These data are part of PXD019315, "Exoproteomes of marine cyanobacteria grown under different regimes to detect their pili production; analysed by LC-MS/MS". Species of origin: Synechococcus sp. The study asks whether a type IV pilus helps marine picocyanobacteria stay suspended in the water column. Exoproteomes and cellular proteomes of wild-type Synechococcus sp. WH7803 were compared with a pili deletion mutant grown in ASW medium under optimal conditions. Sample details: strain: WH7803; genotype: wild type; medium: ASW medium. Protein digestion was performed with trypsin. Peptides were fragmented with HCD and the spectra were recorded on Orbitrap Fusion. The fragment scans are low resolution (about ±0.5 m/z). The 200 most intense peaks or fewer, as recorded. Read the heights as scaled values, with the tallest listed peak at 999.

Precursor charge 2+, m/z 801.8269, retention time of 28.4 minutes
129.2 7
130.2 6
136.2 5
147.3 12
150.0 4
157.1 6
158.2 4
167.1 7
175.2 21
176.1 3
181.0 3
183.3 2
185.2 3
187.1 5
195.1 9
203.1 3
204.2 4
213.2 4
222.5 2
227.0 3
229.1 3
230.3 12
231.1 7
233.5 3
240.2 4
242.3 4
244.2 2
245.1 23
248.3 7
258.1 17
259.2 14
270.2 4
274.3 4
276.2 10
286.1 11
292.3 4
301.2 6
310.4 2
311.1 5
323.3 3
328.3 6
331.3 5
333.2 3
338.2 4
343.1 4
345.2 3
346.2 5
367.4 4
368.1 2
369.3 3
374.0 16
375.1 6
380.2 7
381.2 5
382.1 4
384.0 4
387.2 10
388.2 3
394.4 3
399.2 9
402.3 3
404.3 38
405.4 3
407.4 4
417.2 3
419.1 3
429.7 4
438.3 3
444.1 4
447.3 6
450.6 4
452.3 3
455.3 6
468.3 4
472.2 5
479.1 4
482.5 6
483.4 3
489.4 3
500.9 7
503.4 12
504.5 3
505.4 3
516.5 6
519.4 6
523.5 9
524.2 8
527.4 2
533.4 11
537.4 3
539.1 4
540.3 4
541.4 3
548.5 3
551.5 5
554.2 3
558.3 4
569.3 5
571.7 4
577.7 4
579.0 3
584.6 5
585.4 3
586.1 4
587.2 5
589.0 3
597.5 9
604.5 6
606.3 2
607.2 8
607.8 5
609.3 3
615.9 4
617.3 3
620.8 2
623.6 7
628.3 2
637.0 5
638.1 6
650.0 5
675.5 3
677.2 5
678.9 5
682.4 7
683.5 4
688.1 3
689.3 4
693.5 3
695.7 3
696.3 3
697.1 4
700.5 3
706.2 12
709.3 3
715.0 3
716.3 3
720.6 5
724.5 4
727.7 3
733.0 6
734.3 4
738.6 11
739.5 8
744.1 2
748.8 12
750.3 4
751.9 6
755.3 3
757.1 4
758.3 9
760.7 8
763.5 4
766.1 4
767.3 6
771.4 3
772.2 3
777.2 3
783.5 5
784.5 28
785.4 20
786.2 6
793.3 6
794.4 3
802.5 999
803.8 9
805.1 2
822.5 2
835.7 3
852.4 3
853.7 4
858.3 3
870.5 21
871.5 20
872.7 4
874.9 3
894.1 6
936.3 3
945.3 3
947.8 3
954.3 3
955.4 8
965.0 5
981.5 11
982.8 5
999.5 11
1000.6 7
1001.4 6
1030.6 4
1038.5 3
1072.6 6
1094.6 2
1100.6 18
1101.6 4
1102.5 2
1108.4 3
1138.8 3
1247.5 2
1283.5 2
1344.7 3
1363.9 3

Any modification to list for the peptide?
Yes, namely cyclisation to pyroglutamate on the N-terminus and oxidation on M2.

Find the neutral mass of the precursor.
From (m/z − 1.00728) × 2 we get 1601.639 Da.

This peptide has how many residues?
Number of residues: 13.

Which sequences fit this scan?
[-17.0265]-QM[+15.9949]DETESTYDKEK
Chance of being right: 99%
Alternatives: none close

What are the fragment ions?
y1+ = 147.3, y2+ = 276.2, y3+ = 404.3, y4+ = 519.4, y5+ = 682.4, y6+ = 783.5, y7+ = 870.5, y8+ = 999.5, y9+ = 1100.6, y11+ = 1344.7, b4+ = 503.4, y1-H2O+ = 129.2, b5-NH3+ = 587.2, b6-NH3+ = 716.3, a3+ = 346.2, Imm-Y = 136.2, y3+ isotope = 405.4, b4+ isotope = 504.5, y5+ isotope = 683.5, y8+ isotope = 1000.6, y9+ isotope = 1101.6